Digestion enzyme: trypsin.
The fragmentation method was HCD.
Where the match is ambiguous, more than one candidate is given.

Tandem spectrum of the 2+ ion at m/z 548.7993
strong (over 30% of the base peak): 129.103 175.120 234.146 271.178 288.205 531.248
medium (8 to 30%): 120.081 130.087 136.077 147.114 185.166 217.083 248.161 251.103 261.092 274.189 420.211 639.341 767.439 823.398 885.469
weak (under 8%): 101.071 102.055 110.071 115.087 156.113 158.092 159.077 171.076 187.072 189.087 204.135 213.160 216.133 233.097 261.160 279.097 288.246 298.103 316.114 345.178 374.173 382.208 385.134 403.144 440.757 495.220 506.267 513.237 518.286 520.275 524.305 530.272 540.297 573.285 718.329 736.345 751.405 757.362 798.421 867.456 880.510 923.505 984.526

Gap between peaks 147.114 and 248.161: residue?
The spacing of 101.047 matches threonine (T), whose residue mass is 101.048.

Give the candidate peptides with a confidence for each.
TDLKDYITK (99%)

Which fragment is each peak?
129.103 is y1-H2O+, 130.087 is y1-NH3+, 136.077 is immonium Y, 147.114 is y1+, 189.087 is a2+, 217.083 is b2+, 248.161 is y2+, 440.757 is y7++, 524.305 is y4+, 573.285 is b5+, 639.341 is y5+, 718.329 is b6-H2O+, 736.345 is b6+, 767.439 is y6+, 880.510 is y7+

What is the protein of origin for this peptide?
Mitochondrial-processing peptidase subunit beta (MAS1, P10507), residues 193 to 201.

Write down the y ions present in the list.
y1, y2, y4, y5, y6 and y7.

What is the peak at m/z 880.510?
m/z 880.510: y7+, the last 7 residues (LKDYITK), charge 1+.

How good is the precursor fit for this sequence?
The calculated m/z comes out at 548.7979, for an error of +2.6 ppm.